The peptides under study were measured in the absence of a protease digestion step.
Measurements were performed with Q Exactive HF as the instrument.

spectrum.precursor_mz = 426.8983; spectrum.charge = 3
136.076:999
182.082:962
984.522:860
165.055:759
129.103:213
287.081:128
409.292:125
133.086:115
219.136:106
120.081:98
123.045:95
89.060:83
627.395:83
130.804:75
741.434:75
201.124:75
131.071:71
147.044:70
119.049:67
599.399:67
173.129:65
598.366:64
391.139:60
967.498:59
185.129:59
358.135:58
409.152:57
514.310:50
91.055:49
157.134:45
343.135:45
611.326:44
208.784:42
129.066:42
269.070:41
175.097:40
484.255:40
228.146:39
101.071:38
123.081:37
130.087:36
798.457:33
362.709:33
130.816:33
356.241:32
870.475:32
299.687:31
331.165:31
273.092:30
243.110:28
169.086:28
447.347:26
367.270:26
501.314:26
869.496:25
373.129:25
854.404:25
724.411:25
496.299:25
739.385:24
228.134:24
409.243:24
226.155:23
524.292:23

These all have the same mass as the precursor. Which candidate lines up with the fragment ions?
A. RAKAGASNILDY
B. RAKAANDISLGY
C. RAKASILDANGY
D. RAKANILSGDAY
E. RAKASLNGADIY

Answer E: RAKASLNGADIY. How many b and y ions match? 4 for A, 3 for B, 5 for C, 3 for D and 9 for E.

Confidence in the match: 0.99
Fragment matches: {"internal GA-CO": 101.07, "internal GA": 129.07, "imm Y": 136.08, "internal SL-CO": 173.13, "y1+": 182.08, "internal SL": 201.12, "internal LN": 228.13, "b2+": 228.15, "internal NGA": 243.11, "b3+": 356.24, "internal NGAD": 358.14, "b7-NH3++": 362.71, "b10-NH3++": 484.26, "b5-H2O+": 496.30, "b5+": 514.31, "a6+": 599.40, "b6+": 627.40, "b7-NH3+": 724.41, "b7+": 741.43, "b8+": 798.46, "b9+": 869.50, "b10-NH3+": 967.50, "b10+": 984.52}